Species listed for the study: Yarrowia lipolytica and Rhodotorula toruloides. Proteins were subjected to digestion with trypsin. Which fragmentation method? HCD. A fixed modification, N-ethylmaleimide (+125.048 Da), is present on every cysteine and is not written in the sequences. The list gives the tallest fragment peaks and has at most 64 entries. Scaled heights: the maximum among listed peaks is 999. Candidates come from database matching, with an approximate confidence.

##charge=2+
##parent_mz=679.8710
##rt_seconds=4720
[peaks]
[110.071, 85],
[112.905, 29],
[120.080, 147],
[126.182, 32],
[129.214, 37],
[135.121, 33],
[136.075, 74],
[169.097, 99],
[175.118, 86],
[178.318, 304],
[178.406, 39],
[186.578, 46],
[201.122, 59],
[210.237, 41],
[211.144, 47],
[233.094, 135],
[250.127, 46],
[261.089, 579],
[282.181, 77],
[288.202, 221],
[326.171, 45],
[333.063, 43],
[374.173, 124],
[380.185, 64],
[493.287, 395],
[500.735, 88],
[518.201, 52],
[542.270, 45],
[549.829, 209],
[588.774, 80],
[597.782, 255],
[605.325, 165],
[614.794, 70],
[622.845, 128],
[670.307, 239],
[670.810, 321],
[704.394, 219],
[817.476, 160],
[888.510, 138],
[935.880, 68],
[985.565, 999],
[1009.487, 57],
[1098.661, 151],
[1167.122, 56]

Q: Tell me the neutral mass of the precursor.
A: Subtract 1.00728 from the m/z and multiply the result by 2: 1357.727 Da.

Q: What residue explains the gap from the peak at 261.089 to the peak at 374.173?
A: The observed gap, 113.084, agrees with the residue mass of leucine or isoleucine (L/I), 113.084.

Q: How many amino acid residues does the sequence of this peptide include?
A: 12 amino acid residues.

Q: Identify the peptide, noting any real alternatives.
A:
- MQ[Deamidated]LPAIVTTDLR: secure, 98%

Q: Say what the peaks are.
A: internal-PA 169.10; y(1) 175.12; internal-VT 201.12; internal-LP 211.14; a(2) 233.09; b(2) 261.09; internal-LPA 282.18; y(2) 288.20; b(3) 374.17; y(9)^2 493.29; b(5) 542.27; y(10)^2 549.83; y(5) 605.33; y(6) 704.39; y(7) 817.48; y(8) 888.51; y(9) 985.57; y(10) 1098.66

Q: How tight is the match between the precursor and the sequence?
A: The computed m/z is 679.8710; the error is therefore -0.1 ppm.

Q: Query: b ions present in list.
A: b2, b3 and b5.

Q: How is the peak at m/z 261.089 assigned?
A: For m/z 261.089, the assignment is b(2): the first 2 residues (MQ), charge 1+.